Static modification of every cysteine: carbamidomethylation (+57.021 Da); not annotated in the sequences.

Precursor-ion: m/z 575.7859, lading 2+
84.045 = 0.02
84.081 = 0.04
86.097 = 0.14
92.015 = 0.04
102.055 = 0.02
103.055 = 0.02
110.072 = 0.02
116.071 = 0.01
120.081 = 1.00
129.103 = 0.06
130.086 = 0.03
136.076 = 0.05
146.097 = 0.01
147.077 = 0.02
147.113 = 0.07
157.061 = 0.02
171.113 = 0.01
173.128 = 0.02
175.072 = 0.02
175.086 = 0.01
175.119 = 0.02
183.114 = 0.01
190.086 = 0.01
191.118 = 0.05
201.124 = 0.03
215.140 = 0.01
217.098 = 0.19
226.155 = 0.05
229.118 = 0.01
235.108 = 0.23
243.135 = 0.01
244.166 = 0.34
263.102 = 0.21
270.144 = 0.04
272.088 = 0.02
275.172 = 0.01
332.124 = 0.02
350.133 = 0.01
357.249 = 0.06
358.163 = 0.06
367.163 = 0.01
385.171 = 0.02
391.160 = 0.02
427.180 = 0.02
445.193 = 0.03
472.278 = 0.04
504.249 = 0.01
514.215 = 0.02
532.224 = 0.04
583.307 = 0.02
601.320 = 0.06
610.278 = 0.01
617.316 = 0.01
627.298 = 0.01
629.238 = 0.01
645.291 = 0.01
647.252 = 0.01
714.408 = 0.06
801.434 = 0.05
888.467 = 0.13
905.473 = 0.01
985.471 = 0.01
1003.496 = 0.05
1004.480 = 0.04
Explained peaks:
y1 +K 147.113
y2 +P 244.166
y3 +L 357.249
y4 +D 472.278
y5 +E 601.320
y6 +L 714.408
y7 +S 801.434
y8 +S 888.467
y9 +D 1003.496
b2 +FD 263.102
b3 +S 350.133
y1-H2O 129.103
y1-NH3 130.086
y2-H2O 226.155
y5-H2O 583.307
b3-H2O 332.124
a2 235.108
internal SS-CO 147.077
internal SS-H2O 157.061
internal SL-CO 173.128
internal SS 175.072
internal SL-H2O 183.114
internal SL 201.124
internal LE-CO 215.140
internal DL 229.118
internal LE 243.135
internal LED 358.163
internal SLED 445.193
immonium E-H2O 84.045
immonium K-NH3 84.081
immonium L/I 86.097
immonium E 102.055
immonium F 120.081
Sequence: FDSSLEDLPK
Match probability: 99%
Other candidates: none in contention
Formula: C51H79N11O19 | Calculated monoisotopic mass: 1149.5554 Da | Precursor error: +1.6 ppm | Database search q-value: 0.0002 | Species: Sus scrofa | Observed mass: 1149.557 Da | Order not fixed by the main ion series: none

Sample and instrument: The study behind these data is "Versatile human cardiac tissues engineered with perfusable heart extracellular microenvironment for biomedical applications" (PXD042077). Source species: Sus scrofa domesticus. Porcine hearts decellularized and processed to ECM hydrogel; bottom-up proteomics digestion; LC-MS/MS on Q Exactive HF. Conditions of this sample: material: decellularized heart extracellular matrix hydrogel. The protease here was trypsin. Instrument and fragmentation method: Q Exactive HF, HCD.